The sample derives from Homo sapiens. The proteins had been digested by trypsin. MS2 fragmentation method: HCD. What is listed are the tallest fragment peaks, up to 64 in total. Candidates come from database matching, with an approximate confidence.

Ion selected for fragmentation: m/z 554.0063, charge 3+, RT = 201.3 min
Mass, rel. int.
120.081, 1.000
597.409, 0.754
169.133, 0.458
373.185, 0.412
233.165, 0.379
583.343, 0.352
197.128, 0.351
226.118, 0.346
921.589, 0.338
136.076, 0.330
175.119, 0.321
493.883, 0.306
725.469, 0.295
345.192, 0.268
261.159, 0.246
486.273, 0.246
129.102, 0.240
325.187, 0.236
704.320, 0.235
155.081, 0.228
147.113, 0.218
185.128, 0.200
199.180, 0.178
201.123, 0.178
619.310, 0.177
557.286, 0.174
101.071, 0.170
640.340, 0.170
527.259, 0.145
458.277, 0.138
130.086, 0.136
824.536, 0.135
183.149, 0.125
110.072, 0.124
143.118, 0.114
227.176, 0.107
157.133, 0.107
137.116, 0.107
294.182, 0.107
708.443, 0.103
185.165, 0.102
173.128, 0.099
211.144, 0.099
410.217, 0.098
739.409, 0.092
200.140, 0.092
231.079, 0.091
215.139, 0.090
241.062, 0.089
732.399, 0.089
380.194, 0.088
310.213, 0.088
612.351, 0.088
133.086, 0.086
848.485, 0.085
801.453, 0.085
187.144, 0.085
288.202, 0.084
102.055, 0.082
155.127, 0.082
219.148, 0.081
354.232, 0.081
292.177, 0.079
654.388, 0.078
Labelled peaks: 175.119: y1 +R; 288.202: y2 +L; 597.409: y5 +PVL; 725.469: y6 +Q; 824.536: y7 +V; 921.589: y8 +P; 155.081: b2 +PG; 226.118: b3 +A; 373.185: b4 +F; 486.273: b5 +I; 640.340: b7 +PG; 739.409: b8 +V; 708.443: y6-NH3; 345.192: a4; 458.277: a5; 612.351: a7; 310.213: internal-PVL; 325.187: internal-PVQ; 101.071: imm(Q); 120.081: imm(F)
Match: PGAFIPGVPVQPVLLR (confident, 99%)
Calculated mass: 1658.9872 Da
Intensity explained: 45%
Cleavages seen: 11 of 15
From protein: Lysophosphatidylcholine acyltransferase 2 (LPCAT2, Q7L5N7)
Residues: 234-249
Protein's organism: Homo sapiens
Precursor neutral mass: 1658.997 Da
Order not fixed by the main ion series: P1-G2, P6-G7, P12-L14